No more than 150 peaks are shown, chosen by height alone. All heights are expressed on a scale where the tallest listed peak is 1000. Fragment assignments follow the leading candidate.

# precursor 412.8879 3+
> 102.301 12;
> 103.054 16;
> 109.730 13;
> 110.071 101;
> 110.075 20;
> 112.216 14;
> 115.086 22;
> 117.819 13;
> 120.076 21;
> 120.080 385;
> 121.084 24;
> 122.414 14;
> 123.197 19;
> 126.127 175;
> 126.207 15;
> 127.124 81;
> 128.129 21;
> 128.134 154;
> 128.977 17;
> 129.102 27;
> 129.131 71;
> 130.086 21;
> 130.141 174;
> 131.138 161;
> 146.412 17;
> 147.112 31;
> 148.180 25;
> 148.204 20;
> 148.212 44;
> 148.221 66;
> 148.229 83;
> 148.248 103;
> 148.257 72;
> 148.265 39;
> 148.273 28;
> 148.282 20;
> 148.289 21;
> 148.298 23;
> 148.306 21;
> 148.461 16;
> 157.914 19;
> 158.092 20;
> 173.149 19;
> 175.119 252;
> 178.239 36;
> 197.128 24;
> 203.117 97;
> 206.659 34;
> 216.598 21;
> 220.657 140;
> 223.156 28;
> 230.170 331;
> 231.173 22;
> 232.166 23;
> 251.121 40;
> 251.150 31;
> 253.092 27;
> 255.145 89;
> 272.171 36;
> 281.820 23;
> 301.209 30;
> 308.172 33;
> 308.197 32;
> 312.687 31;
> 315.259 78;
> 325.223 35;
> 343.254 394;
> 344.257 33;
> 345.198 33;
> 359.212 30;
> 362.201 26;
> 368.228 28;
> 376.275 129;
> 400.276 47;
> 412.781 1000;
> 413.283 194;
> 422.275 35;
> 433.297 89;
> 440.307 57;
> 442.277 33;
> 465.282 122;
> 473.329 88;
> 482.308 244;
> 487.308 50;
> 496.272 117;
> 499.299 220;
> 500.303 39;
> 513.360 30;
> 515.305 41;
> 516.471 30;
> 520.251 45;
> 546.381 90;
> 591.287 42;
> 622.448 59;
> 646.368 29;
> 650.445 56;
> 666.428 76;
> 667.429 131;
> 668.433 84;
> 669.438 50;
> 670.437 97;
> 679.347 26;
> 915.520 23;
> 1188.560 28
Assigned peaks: 175.119 is y1 +R, 272.171 is y2 +P, 442.277 is y4 +GL, 499.299 is y5 +G, 646.368 is y6 +F, 251.150 is b2 +HL, 308.172 is b3 +G, 203.117 is b4++ +P, 520.251 is b5 +D, 591.287 is b6 +A, 158.092 is y1-NH3, 255.145 is y2-NH3, 368.228 is y3-NH3, 223.156 is a2, 110.071 is immonium H, 120.080 is immonium F, 126.127 is tag reporter, 127.124 is tag reporter, 128.129 is tag reporter, 128.134 is tag reporter, 129.131 is tag reporter, 130.141 is tag reporter, 131.138 is tag reporter, 121.084 is immonium F iso1, 500.303 is y5 iso1
First choice: HLGPDAFGGLPR, firm
PTMs: none | Matched intensity: 31% | Bond coverage: 9 of 11 | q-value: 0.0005 | Neutral mass: 1235.642 Da | Order taken from the database: H1-L2, G9-L10

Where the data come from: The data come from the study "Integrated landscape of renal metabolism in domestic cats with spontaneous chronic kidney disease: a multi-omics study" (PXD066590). Sample organism: Felis catus. The sample: material: kidney medulla. The peptides result from digestion with trypsin. Acquisition was done on Orbitrap Fusion Lumos.